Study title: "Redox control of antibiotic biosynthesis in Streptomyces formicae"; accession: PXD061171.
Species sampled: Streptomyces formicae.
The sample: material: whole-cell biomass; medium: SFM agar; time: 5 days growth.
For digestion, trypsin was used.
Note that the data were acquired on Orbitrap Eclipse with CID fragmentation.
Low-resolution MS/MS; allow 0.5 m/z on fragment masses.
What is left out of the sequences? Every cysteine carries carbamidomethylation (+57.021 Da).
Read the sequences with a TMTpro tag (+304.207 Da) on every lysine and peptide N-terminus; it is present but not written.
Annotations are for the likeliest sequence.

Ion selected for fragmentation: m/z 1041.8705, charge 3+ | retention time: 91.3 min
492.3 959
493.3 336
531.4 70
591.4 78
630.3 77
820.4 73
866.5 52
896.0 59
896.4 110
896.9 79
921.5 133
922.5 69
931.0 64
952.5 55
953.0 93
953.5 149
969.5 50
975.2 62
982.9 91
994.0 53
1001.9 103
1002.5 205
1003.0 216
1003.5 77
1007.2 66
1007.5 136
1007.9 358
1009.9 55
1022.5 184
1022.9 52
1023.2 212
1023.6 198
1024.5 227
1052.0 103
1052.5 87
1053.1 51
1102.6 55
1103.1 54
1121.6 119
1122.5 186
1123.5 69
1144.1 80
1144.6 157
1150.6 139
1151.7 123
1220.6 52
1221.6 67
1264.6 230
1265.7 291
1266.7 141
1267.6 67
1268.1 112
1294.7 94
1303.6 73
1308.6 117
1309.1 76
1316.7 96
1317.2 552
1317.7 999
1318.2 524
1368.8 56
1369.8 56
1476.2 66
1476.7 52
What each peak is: y4 492.3 | y5 591.4 | y7 820.4 | y8 921.5 | y9 1022.5 | y10 1121.6 | y11 1220.6 | y17++ 931.0 | b5 866.5 | b9 1150.6 | b10 1264.6 | b15++ 896.4 | b17++ 1002.5 | b18++ 1052.0 | y4 M+1 493.3 | y8 M+1 922.5 | b9 M+1 1151.7
Candidate peptides:
* GIEDFGGGLNPQSDVLVVTTNDVPGYR (good)
Modifications: only the fixed ones
Molecular formula: C131[13C]7H216N34[15N]2O46
Calculated mass: 3122.5845 Da
Error: +1.7 ppm
Source protein: UPF0145 protein KY5_4443c (KY5_4443c, A0A291QCN1)
Residues: 2-28
Neutral mass: 3122.590 Da
Order not shown by the fragments: G1-F5, G6-L9, P11-V15, N21-D22, P24-R27